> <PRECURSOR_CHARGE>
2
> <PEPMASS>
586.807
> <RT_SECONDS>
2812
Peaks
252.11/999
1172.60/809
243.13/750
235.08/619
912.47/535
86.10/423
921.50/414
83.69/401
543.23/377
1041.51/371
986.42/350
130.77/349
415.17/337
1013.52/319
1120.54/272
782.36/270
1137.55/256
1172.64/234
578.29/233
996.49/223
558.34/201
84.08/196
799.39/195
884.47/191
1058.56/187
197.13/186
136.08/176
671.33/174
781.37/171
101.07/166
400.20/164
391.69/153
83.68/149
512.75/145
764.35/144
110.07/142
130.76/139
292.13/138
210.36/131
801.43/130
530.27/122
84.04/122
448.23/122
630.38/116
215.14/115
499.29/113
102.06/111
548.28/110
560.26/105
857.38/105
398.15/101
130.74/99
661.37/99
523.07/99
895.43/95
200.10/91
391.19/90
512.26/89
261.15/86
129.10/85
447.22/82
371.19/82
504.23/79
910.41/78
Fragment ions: 261.15 -> y2 +EI, 630.38 -> y5 +KQL, 921.50 -> y7 +YQ, 1058.56 -> y8 +H, 252.11 -> b2 +NH, 415.17 -> b3 +Y, 543.23 -> b4 +Q, 671.33 -> b5 +K, 799.39 -> b6 +Q, 400.20 -> b6(2+), 912.47 -> b7 +L, 1041.51 -> b8 +E, 243.13 -> y2-18, 235.08 -> b2-17, 398.15 -> b3-17, 781.37 -> b6-18, 782.36 -> b6-17, 391.19 -> b6-18(2+), 391.69 -> b6-17(2+), 895.43 -> b7-17, 448.23 -> b7-17(2+), 512.26 -> b8-18(2+), 512.75 -> b8-17(2+), 884.47 -> a7, 1013.52 -> a8, 578.29 -> precursor-17(2+), 1172.60 -> precursor, 292.13 -> internal YQ, 371.19 -> internal QLE, 499.29 -> internal KQLE, 548.28 -> internal YQKQ, 84.04 -> E-18 immonium, 84.08 -> K-17 immonium, 86.10 -> L/I immonium, 101.07 -> Q immonium, 102.06 -> E immonium, 110.07 -> H immonium, 136.08 -> Y immonium
Candidates, best first:
1. NHYQKQLEI (99%)
Formula: C52H81N15O16
Backbone bonds with an ion: 8 of 8
Species: Homo sapiens

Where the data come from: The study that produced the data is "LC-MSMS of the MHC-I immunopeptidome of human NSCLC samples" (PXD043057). The sample is from Homo sapiens. Recorded for this sample: material: lung tumor tissue; clinical group: non-small cell lung carcinoma; extract: MHC class I immunoprecipitation (W6/32), eluted peptides. No protease digestion was performed before the peptides were measured. Instrument of acquisition: orbitrap.